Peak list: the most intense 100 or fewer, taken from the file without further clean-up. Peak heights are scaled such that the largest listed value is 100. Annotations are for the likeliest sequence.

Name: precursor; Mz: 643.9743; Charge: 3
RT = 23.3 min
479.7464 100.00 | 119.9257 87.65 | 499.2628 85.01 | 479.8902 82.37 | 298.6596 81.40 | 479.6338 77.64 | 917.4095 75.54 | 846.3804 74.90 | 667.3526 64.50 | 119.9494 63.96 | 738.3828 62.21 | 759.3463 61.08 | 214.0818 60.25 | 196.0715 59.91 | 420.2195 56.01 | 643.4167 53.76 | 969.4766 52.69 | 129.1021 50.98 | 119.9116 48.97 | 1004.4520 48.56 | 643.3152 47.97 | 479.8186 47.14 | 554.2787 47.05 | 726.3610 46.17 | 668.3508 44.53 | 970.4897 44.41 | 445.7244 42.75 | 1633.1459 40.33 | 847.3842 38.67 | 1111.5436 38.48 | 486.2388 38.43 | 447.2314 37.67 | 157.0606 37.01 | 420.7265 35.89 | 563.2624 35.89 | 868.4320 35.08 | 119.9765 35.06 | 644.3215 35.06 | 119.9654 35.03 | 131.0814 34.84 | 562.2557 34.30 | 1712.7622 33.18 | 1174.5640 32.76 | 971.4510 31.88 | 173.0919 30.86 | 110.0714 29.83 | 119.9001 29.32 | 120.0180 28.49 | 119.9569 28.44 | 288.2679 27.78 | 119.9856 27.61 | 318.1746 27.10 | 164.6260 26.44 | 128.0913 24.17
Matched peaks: y7 (759.35) | y8 (846.38) | y9 (917.41) | y10 (1004.45) | b5 (499.26) | b6^2 (298.66) | b7 (667.35) | b8 (738.38) | b9^2 (420.22) | y1-H2O (129.10) | b7 isotope (668.35) | y8 isotope (847.38)
ID: RSPSAPAATSSASSSTSSYK - 90%
Mods: none; Elemental formula: C78H128N24O33; Bond coverage: 9 of 19; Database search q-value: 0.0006; Protein match: Leucine-rich repeat-containing protein 41 (LRRC41, Q15345); Protein positions: 356-375; Taxon: Homo sapiens; Precursor neutral mass: 1928.901 Da

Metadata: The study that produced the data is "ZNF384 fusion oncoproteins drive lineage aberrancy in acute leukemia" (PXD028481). Source organism: Homo sapiens. Conditions of this sample: extract: RIME chromatin immunoprecipitation. Protein digestion was performed with trypsin. Mass spectrometer Q Exactive, fragmentation HCD.